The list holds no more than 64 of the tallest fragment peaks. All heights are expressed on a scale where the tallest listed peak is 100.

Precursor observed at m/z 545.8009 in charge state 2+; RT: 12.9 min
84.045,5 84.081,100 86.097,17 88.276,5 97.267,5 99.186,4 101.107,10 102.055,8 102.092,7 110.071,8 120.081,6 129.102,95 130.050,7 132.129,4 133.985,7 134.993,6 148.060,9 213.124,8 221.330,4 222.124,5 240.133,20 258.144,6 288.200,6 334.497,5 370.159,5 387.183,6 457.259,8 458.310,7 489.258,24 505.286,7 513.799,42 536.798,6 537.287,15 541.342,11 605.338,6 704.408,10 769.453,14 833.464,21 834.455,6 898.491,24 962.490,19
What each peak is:
84.045 immonium E-H2O
84.081 immonium K-NH3
86.097 immonium L/I
101.107 a1
102.055 immonium E
240.133 b2-H2O
258.144 b2
288.200 y2
370.159 b3-NH3
387.183 b3
458.310 y4
513.799 p-CH4SO(2+)
536.798 p-H2O(2+)
537.287 p-NH3(2+)
541.342 y5-CH4SO
605.338 y5
704.408 y6
769.453 y7-CH4SO
833.464 y7
898.491 y8-CH4SO
962.490 y8
Sequences that fit:
  KEEVM[+15.9949]AVRL	0.99
Mods: oxidation on M5
Chemical formula: C46H83N13O15S
Precursor error: +1.8 ppm
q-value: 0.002

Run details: The sample comes from Homo sapiens. Recorded for this sample: material: kidney tumour tissue; clinical group: renal cell carcinoma; extract: HLA class I immunopeptides (W6/32 immunoprecipitation); fraction: 3. Digestion protocol: none (no protease). Instrument for these spectra: Q Exactive HF.